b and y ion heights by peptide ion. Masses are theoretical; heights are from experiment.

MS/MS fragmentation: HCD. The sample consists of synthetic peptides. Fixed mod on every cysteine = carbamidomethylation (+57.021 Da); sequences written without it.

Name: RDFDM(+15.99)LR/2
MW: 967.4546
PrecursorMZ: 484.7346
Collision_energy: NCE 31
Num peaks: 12
175.119 53 y1
272.135 17 b2
288.203 7 y2
341.137 6 b5(2+)
419.204 5 b3
435.238 25 y3
534.231 100 b4
550.265 2 y4
681.266 18 b5
697.334 7 y5
794.350 10 b6
812.361 8 y6

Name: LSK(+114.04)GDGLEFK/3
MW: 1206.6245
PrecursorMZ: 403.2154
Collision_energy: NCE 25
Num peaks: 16
147.113 32 y1
201.123 23 b2
222.134 4 b3(2+)
294.181 69 y2
297.168 4 y5(2+)
308.158 6 b5(2+)
423.224 58 y3
500.283 6 b4
504.261 37 y8(2+)
536.308 16 y4
547.777 80 y9(2+)
593.329 47 y5
615.310 14 b5
672.331 16 b6
708.356 17 y6
765.378 100 y7

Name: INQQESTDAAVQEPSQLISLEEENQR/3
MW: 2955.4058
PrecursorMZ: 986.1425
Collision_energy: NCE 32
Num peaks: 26
175.119 11 y1
228.134 12 b2
303.178 4 y2
356.193 7 b3
417.220 13 y3
484.251 7 b4
546.263 11 y4
613.294 8 b5
675.306 25 y5
700.326 3 b6
771.892 9 y13(2+)
804.348 38 y6
900.442 3 y15(2+)
916.401 7 b8
917.432 29 y7
987.438 13 b9
1004.464 100 y8
1058.475 15 b10
1117.548 51 y9
1157.543 8 b11
1230.632 20 y10
1358.691 6 y11
1414.645 5 b13
1445.723 5 y12
1542.776 37 y13
1671.818 7 y14

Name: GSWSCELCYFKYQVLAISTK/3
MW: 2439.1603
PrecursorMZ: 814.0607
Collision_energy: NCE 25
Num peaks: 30
145.061 3 b2
147.113 5 y1
331.140 3 b3
335.193 8 y3
366.237 2 y7(2+)
418.172 7 b4
448.277 3 y4
519.314 6 y5
575.845 10 y10(2+)
578.203 2 b5
632.398 12 y6
649.379 10 y11(2+)
707.245 2 b6
709.797 1 b11(2+)
730.911 12 y12(2+)
731.466 10 y7
810.926 20 y13(2+)
820.329 4 b7
855.358 3 b13(2+)
859.525 7 y8
867.468 17 y14(2+)
904.892 3 b14(2+)
931.990 23 y15(2+)
1012.005 56 y16(2+)
1022.588 9 y9
1055.521 100 y17(2+)
1143.423 2 b9
1148.561 11 y18(2+)
1290.492 3 b10
1297.751 2 y11

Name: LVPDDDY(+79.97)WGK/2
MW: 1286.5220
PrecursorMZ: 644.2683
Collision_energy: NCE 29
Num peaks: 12
147.113 2 y1
204.134 2 y2
213.160 7 b2
390.214 1 y3
432.152 5 y6(2+)
538.192 100 y8(2+)
587.726 1 y9(2+)
633.243 3 y4
748.270 2 y5
863.297 7 y6
978.324 9 y7
1075.377 29 y8

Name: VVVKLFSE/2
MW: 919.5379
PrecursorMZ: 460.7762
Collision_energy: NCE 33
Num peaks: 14
148.060 28 y1
199.144 53 b2
235.092 35 y2
298.213 3 b3
382.161 9 y3
411.242 1 y7(2+)
426.307 2 b4
495.245 12 y4
539.392 6 b5
623.340 40 y5
686.460 4 b6
722.408 100 y6
773.492 2 b7
821.477 19 y7

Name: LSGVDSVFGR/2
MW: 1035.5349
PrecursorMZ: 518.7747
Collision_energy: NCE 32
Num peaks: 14
175.119 4 y1
201.123 35 b2
232.140 8 y2
258.145 15 b3
357.213 3 b4
379.209 22 y3
462.233 2 y9(2+)
472.240 2 b5
478.277 12 y4
565.309 49 y5
680.336 100 y6
779.405 12 y7
836.426 83 y8
923.458 65 y9

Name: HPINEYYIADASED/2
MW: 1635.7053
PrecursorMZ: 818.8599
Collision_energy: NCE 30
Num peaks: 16
134.045 12 y1
235.119 18 b2
263.087 24 y2
350.119 27 y3
421.157 10 y4
459.211 39 b7(2+)
515.753 38 b8(2+)
551.272 15 b9(2+)
591.289 12 b5
607.221 9 y6
754.352 55 b6
917.415 100 b7
1030.499 52 b8
1101.536 24 b9
1216.563 25 b10
1287.600 17 b11

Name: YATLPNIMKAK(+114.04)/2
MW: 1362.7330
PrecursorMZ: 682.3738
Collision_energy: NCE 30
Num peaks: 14
235.108 24 b2
261.156 6 y1
332.193 5 y2
336.155 39 b3
449.239 3 b4
458.258 28 y7(2+)
460.288 15 y3
514.800 4 y8(2+)
552.299 2 b10(2+)
591.328 15 y4
704.412 7 y5
818.455 7 y6
915.508 100 y7
1028.592 5 y8

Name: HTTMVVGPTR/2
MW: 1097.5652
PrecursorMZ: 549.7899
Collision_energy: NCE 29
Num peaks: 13
175.119 7 y1
239.114 65 b2
340.162 3 b3
373.219 3 y3
430.241 18 y4
471.202 4 b4
529.309 21 y5
570.270 7 b5
628.378 17 y6
669.339 5 b6
759.418 23 y7
860.466 100 y8
961.514 68 y9

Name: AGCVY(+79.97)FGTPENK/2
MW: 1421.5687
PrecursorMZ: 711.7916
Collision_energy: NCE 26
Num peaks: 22
129.066 2 b2
147.113 4 y1
261.156 13 y2
289.096 70 b3
388.165 16 b4
390.198 2 y3
487.251 93 y4
567.747 8 y9(2+)
588.299 15 y5
631.195 25 b5
645.320 38 y6
647.762 48 y10(2+)
676.273 8 y11(2+)
778.263 11 b6
792.389 64 y7
835.284 5 b7
936.332 17 b8
1035.418 100 y8
1134.487 40 y9
1162.427 2 b10
1276.470 1 b11
1294.517 2 y10

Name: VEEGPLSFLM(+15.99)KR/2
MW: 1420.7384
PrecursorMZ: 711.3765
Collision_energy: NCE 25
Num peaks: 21
175.119 8 y1
229.118 33 b2
303.214 4 y2
358.161 8 b3
415.182 8 b4
450.249 5 y3
504.289 24 y8(2+)
532.800 62 y9(2+)
563.333 9 y4
597.321 100 y10(2+)
625.319 7 b6
661.842 32 y11(2+)
710.402 19 y5
797.434 27 y6
859.420 2 b8
910.518 4 y7
1007.571 22 y8
1064.592 20 y9
1193.635 20 y10
1247.634 1 b11
1322.677 1 y11

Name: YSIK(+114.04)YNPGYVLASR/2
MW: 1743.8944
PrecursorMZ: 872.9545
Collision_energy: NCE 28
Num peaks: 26
175.119 3 y1
251.103 7 b2
262.151 7 y2
333.188 12 y3
364.187 1 b3
446.272 14 y4
545.341 11 y5
606.325 26 b4
691.365 30 y11(2+)
708.404 4 y6
747.907 27 y12(2+)
765.425 8 y7
769.388 19 b5
791.423 7 y13(2+)
862.478 100 y8
883.431 20 b6
976.521 68 y9
980.484 1 b7
1037.505 2 b8
1139.584 83 y10
1200.568 3 b9
1299.637 4 b10
1381.722 16 y11
1412.721 3 b11
1483.758 1 b12
1494.806 2 y12

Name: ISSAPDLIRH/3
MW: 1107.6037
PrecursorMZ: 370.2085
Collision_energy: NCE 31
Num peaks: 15
156.077 32 y1
201.123 7 b2
269.677 4 y4(2+)
312.178 11 y2
327.190 2 y5(2+)
359.193 1 b4
375.716 100 y6(2+)
411.235 11 y7(2+)
425.262 19 y3
454.751 1 y8(2+)
498.267 1 y9(2+)
538.346 32 y4
653.373 37 y5
750.426 58 y6
821.463 7 y7